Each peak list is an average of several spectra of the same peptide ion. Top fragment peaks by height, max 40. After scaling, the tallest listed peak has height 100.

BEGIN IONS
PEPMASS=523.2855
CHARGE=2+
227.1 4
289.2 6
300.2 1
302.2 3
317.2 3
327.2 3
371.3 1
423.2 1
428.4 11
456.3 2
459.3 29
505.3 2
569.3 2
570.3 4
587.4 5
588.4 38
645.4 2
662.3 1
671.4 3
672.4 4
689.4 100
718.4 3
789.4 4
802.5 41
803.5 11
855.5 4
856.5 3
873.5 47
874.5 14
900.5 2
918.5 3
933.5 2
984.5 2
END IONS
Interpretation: ATALTEAVNR (99%)
Molecular formula: C43H76N14O16; Theoretical neutral mass: 1044.5564 Da; Source protein: Putative membrane protein IgaA homolog (yrfF, P45800); Species: Escherichia coli
Ions assigned:
y2 289.2
y8-H2O++ 428.4
y4 459.3
b6-H2O 569.3
y5-H2O 570.3
b6 587.4
y5 588.4
y6-H2O 671.4
y6-NH3 672.4
y6 689.4
y7 802.5
y7 M+1 803.5
y8-H2O 855.5
y8 873.5
y8 M+1 874.5

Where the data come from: Sampled organism(s): Escherichia coli. Fragmentation technique: HCD. Fragment masses are of low resolution, good to about 0.5 m/z.